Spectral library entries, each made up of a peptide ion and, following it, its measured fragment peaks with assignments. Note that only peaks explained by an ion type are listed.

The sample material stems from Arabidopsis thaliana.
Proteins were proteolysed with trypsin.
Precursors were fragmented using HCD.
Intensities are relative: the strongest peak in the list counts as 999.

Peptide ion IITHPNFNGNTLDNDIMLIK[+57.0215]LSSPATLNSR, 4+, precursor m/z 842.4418
175.12,"325" [y(1)] 199.18,"315" [a(2)] 227.17,"187" [b(2)] 345.10,"231" [int DND] 458.19,"147" [int LDND]
465.28,"189" [b(4)] 758.41,"892" [y(7)] 845.44,"498" [y(8)] 881.42,"179" [b(16)-H2O 2+] 932.48,"999" [y(9)]
937.49,"186" [b(8)] 994.51,"269" [b(9)] 1045.56,"896" [y(10)] 1079.56,"248" [y(19) 2+] 1191.59,"187" [b(11)-H2O]
1209.60,"333" [b(11)] 1230.68,"149" [y(11)] 1343.75,"285" [y(12)] 1456.85,"150" [y(13)] 1587.88,"339" [y(14)]
1700.98,"153" [y(15)] 2045.07,"317" [y(18)]
Match probability: 90%